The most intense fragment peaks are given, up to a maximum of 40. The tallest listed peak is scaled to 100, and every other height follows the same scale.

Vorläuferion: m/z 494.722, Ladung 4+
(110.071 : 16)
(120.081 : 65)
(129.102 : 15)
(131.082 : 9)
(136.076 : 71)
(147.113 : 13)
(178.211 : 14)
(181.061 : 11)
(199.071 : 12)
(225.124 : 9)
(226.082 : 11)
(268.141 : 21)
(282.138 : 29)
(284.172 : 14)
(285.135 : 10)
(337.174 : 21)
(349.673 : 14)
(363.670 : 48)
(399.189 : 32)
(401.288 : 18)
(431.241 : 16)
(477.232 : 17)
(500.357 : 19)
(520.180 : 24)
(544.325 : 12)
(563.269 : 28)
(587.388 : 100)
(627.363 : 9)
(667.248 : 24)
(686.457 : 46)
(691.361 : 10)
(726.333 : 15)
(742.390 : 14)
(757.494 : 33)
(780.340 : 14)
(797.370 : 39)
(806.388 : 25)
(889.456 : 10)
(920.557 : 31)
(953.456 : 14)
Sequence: unidentified

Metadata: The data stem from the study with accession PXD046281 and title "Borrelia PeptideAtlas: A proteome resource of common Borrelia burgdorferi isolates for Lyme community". Source organism: Borreliella burgdorferi.